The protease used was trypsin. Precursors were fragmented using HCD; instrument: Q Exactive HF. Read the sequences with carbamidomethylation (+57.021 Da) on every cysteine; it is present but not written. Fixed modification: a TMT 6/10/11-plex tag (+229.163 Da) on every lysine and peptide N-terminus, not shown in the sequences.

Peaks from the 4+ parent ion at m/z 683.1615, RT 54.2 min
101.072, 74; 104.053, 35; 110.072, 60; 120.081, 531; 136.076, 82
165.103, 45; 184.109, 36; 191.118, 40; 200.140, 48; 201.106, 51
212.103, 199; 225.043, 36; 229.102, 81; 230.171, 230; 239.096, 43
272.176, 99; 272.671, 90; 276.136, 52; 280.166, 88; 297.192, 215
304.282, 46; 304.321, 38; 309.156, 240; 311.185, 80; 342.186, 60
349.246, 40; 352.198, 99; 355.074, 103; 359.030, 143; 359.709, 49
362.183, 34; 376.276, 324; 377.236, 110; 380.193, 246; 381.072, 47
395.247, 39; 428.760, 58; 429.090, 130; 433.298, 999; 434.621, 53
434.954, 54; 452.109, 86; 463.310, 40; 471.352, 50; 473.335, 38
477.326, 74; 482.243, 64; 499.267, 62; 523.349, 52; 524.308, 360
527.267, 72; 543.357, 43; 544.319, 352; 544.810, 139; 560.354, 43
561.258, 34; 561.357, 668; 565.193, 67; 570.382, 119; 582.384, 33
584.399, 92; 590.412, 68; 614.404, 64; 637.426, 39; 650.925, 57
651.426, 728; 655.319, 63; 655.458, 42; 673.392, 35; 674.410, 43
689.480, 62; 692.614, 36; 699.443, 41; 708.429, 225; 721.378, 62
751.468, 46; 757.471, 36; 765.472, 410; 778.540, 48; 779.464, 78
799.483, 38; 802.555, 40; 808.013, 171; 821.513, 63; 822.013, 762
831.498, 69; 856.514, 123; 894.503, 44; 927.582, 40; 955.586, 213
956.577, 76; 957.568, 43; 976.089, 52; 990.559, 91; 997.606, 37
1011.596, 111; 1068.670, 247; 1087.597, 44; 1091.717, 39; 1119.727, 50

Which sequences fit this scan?
FFPPILKPMLPPNAFQGK
Confidence: 99%

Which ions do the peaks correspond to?
101.072	immonium Q
104.053	immonium M
120.081	immonium F
184.109	int. PN-28
201.106	int. PM-28
212.103	int. PN
229.102	int. PM
230.171	tag ion
272.671	y3-17^2
276.136	int. FQ
309.156	int. PPN
342.186	int. PML
349.246	a1
376.276	y1
377.236	b1
380.193	int. PPNA
433.298	y2
471.352	int. LK
524.308	b2
561.357	y3
651.426	b7^2
655.319	int. PPNAFQ
699.443	int. LKPM
708.429	y4
765.472	b9^2
778.540	int. PPILK
779.464	y5
822.013	b10^2
831.498	b5
976.089	b13^2
990.559	y7

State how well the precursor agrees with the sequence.
Using the theoretical m/z of 683.1601, one obtains an error of +2.1 ppm.